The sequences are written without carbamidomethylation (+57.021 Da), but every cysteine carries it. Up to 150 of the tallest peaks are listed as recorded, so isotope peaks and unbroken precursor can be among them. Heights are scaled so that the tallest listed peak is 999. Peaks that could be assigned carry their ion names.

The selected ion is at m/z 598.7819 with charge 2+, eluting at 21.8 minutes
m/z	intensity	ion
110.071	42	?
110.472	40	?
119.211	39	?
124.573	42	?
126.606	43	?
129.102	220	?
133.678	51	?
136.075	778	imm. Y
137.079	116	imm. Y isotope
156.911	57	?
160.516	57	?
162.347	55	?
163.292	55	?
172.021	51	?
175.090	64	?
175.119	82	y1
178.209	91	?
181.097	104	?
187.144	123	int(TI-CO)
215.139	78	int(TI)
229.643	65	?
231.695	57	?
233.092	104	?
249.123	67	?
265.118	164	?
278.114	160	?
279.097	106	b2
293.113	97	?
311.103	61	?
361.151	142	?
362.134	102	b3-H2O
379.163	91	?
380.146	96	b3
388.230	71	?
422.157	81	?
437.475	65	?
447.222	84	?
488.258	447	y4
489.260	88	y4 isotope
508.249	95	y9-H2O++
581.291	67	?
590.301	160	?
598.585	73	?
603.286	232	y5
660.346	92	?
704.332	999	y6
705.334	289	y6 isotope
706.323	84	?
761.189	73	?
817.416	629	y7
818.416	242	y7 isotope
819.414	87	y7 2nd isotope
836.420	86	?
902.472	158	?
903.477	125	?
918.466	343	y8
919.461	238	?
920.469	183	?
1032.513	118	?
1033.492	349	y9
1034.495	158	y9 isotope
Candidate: YN(deam)TITDAQNR, probability 95%
Mass error: +1.9 ppm
Bond coverage: 7 of 9
Protein match: Uncharacterized protein (Fjoh_0601, A5FMD1)
Protein positions: 1325-1334
Residues whose order the peaks leave open: A7-N9

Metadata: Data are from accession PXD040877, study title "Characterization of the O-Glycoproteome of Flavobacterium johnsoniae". Organism of origin: Flavobacterium johnsoniae UW101. Sample details: strain: UW101; extract: SDS-PAGE gel bands, trypsin digest. Digested with trypsin. For these measurements the instrument was Orbitrap Fusion Lumos.